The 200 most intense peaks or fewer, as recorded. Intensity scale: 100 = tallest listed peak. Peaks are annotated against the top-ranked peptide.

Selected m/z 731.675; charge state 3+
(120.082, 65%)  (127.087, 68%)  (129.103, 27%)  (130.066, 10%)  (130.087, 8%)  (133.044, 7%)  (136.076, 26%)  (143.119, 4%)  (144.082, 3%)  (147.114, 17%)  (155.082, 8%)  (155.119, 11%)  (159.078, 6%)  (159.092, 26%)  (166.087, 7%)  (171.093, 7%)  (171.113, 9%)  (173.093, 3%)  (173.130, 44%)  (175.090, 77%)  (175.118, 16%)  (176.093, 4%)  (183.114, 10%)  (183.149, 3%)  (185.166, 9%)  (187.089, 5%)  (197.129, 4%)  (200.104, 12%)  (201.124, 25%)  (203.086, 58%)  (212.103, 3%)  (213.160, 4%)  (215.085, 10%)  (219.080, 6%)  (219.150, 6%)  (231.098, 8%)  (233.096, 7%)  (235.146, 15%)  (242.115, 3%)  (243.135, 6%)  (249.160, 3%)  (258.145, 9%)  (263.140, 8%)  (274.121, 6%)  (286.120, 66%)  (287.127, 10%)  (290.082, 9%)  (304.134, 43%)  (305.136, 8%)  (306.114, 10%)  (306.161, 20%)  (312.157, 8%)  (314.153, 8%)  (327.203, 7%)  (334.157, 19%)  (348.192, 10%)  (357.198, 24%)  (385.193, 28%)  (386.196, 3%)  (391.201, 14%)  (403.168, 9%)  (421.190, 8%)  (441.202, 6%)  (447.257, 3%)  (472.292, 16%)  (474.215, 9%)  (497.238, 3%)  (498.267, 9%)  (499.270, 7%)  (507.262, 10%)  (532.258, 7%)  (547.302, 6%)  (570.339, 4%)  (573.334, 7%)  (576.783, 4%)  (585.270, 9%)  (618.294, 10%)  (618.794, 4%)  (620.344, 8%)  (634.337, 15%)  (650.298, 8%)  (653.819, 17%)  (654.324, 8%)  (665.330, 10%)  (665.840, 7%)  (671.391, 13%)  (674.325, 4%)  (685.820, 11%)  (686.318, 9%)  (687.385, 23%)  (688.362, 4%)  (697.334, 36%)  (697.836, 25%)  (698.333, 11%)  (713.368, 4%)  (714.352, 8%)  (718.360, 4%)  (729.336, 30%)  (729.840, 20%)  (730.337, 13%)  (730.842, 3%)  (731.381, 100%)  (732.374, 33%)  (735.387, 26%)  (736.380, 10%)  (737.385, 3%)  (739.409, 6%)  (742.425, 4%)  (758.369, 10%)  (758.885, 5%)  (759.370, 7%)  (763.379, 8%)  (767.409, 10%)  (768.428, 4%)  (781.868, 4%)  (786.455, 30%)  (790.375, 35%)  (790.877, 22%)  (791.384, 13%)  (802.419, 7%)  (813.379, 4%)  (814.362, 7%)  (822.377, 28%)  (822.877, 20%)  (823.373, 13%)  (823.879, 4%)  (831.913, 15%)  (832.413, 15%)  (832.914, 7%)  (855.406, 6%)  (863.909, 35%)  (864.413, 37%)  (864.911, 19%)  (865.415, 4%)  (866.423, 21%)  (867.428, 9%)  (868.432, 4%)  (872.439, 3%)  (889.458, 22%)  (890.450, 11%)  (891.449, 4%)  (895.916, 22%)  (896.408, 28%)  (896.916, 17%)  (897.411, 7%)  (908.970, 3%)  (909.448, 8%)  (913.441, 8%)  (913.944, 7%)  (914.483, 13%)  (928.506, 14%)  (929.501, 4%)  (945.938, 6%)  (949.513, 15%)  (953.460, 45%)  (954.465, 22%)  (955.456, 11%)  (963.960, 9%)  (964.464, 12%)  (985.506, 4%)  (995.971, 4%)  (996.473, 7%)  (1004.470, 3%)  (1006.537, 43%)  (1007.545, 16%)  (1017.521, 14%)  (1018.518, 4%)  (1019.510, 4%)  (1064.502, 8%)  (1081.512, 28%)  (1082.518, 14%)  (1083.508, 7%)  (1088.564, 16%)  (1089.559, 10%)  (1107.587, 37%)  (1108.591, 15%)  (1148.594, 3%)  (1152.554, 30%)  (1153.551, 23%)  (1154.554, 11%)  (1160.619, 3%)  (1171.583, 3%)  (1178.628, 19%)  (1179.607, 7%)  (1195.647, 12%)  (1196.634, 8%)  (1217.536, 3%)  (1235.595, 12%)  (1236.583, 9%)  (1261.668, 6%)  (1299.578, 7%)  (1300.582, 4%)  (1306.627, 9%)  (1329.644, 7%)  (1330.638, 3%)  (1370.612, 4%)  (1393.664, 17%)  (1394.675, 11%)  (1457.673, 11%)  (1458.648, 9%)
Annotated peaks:
ion	m/z
y1 +K	147.114
y3 +PM[Oxidation]	391.201
y4 +R	547.302
y5 +S	634.337
y6 +T	735.387
y7 +M	866.423
y8 +S	953.460
y9 +Q	1081.512
y10 +A	1152.554
y10^2	576.783
y11 +M[Oxidation]	1299.578
y11^2	650.298
y12 +A	1370.612
y12^2	685.820
y13 +S	1457.673
y13^2	729.336
y14^2 +W	822.377
y15^2 +F	895.916
y17^2 +TV	995.971
b2 +AM	203.086
b3 +T	304.134
b13	1458.648
y1-18	129.103
y1-17	130.087
y3-64	327.203
y5-64	570.339
y6-64	671.391
y6-17	718.360
y8-64	889.458
y9-64	1017.521
y9-17	1064.502
y10-64	1088.564
y11-64	1235.595
y12-64	1306.627
y12-64^2	653.819
y13-64	1393.664
y13-64^2	697.334
y14-64^2	790.375
y14-18^2	813.379
y15-64^2	863.909
b3-18	286.120
b4-18	385.193
b5-18	532.258
a2	175.090
int SAM[Oxidation]	306.114
int TVF	348.192
int FWS	421.190
immonium F	120.082
immonium W	159.092
a2 iso1	176.093
b3 iso1	305.136
b4-18 iso1	386.196
y12-64^2 iso1	654.324
y12^2 iso1	686.318
y13-64^2 iso1	697.836
y13-64^2 iso2	698.333
y13^2 iso1	729.840
y13^2 iso2	730.337
y13^2 iso3	730.842
y14-64^2 iso1	790.877
y14-64^2 iso2	791.384
y14^2 iso1	822.877
y14^2 iso2	823.373
y14^2 iso3	823.879
y15-64^2 iso1	864.413
y15-64^2 iso2	864.911
y15-64^2 iso3	865.415
y7 iso1	867.428
y7 iso2	868.432
y8 iso1	954.465
y17^2 iso1	996.473
y9-64 iso1	1018.518
y9 iso1	1082.518
y10-64 iso1	1089.559
y10 iso1	1153.551
y10 iso2	1154.554
y11 iso1	1300.582
y13-64 iso1	1394.675
Leading candidate: AMTVFWSAM[Oxidation]AQSMTSRPM[Oxidation]K - 99%
Chemical formula: C93H149N25O28S4
Calculated mass: 2191.9887 Da
Matched intensity: 51%
Bonds covered: 16 of 18

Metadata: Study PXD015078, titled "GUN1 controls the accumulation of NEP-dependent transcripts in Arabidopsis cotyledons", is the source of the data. Species: Arabidopsis thaliana. Conditions of this sample: strain: Col-0; genotype: wild type; material: seedlings (cotyledons); treatment: lincomycin; time: 6 days after sowing; extract: soluble protein fraction. The proteins were cleaved with trypsin. What were the spectra measured on? Q Exactive.